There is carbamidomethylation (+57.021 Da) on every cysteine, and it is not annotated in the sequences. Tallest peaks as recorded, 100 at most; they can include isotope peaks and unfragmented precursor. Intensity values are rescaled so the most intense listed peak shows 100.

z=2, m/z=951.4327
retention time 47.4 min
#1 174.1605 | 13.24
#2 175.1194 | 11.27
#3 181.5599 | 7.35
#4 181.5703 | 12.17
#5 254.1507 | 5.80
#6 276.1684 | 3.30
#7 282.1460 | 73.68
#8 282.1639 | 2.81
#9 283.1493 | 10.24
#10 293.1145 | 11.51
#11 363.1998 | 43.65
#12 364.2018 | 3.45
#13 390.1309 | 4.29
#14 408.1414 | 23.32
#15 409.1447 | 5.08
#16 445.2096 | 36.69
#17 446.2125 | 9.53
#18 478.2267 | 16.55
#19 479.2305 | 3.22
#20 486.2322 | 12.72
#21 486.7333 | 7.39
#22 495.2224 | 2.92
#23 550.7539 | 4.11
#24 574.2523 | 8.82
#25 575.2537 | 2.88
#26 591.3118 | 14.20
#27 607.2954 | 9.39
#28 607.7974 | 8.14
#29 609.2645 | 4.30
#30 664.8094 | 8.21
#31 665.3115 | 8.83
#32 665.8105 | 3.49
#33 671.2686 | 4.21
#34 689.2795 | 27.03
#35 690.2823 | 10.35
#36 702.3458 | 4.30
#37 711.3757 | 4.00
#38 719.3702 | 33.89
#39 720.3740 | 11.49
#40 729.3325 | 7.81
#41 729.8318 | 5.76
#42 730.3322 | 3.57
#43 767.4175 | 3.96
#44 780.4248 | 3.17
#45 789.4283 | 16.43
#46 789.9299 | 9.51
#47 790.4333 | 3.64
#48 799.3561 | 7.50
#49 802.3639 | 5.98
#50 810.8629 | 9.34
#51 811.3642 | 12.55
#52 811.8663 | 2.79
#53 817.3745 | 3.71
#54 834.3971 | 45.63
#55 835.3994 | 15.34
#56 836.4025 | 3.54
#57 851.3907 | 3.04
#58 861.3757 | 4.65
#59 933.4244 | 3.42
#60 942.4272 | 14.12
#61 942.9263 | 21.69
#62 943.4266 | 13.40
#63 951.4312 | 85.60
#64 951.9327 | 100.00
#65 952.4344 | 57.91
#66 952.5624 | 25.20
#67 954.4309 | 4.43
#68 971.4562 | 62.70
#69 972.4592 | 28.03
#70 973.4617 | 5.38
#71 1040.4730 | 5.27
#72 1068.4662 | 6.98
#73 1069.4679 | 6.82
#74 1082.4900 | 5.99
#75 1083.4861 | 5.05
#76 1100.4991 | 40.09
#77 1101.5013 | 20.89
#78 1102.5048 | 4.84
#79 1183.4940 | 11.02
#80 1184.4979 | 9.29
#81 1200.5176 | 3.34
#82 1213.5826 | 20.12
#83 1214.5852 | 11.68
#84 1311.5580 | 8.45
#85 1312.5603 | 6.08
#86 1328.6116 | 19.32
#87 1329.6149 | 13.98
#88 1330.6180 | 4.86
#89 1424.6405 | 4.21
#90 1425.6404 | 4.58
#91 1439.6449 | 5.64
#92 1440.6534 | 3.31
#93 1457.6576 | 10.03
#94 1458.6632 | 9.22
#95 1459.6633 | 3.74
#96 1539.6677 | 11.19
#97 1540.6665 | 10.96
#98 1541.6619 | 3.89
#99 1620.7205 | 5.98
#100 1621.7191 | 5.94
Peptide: [Gln->pyro-Glu]-QK[Acetyl]YEDLEHDQLDSTR
ID confidence: 0.99
Elemental formula: C80H120N22O32 | Precursor error: +3.7 ppm | Share of listed intensity explained: 91% | Bond coverage: 13 of 14 | Order taken from the database: Q1-K2
Peak labels: 175.1194 = y1; 276.1684 = y2; 363.1998 = y3; 478.2267 = y4; 591.3118 = y5; 719.3702 = y6; 834.3971 = y7; 971.4562 = y8; 486.2322 = y8^2; 1100.4991 = y9; 550.7539 = y9^2; 1213.5826 = y10; 607.2954 = y10^2; 1328.6116 = y11; 664.8094 = y11^2; 1457.6576 = y12; 729.3325 = y12^2; 1620.7205 = y13; 810.8629 = y13^2; 282.1460 = b2; 445.2096 = b3; 574.2523 = b4; 689.2795 = b5; 802.3639 = b6; 1068.4662 = b8; 1183.4940 = b9; 1311.5580 = b10; 1424.6405 = b11; 1539.6677 = b12; 702.3458 = y6-NH3; 817.3745 = y7-NH3; 954.4309 = y8-NH3; 1082.4900 = y9-H2O; 1439.6449 = y12-H2O; 671.2686 = b5-H2O; 254.1507 = a2; 1040.4730 = a8; 942.4272 = precursor-H2O^2; 942.9263 = precursor-NH3^2; 951.4312 = precursor^2; 293.1145 = internal YE; 390.1309 = internal YED-H2O; 408.1414 = internal YED; 495.2224 = internal DLEH; 283.1493 = b2 isotope; 364.2018 = y3 isotope; 409.1447 = internal YED isotope; 446.2125 = b3 isotope; 479.2305 = y4 isotope; 486.7333 = y8^2 isotope; 575.2537 = b4 isotope; 607.7974 = y10^2 isotope; 665.3115 = y11^2 isotope; 665.8105 = y11^2 2nd isotope; 690.2823 = b5 isotope; 720.3740 = y6 isotope; 729.8318 = y12^2 isotope; 730.3322 = y12^2 2nd isotope; 811.3642 = y13^2 isotope; 811.8663 = y13^2 2nd isotope; 835.3994 = y7 isotope; 836.4025 = y7 2nd isotope; 943.4266 = precursor-NH3^2 isotope; 951.9327 = precursor^2 isotope; 952.4344 = precursor^2 2nd isotope; 972.4592 = y8 isotope; 973.4617 = y8 2nd isotope; 1069.4679 = b8 isotope; 1083.4861 = y9-H2O isotope; 1101.5013 = y9 isotope; 1102.5048 = y9 2nd isotope; 1184.4979 = b9 isotope; 1214.5852 = y10 isotope; 1312.5603 = b10 isotope; 1329.6149 = y11 isotope; 1330.6180 = y11 2nd isotope; 1425.6404 = b11 isotope; 1440.6534 = y12-H2O isotope; 1458.6632 = y12 isotope; 1459.6633 = y12 2nd isotope; 1540.6665 = b12 isotope; 1541.6619 = b12 2nd isotope; 1621.7191 = y13 isotope

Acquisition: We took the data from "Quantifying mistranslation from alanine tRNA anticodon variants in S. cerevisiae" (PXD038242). organism=Saccharomyces cerevisiae. Digestion: trypsin. Precursors were fragmented using HCD; instrument: Orbitrap Eclipse.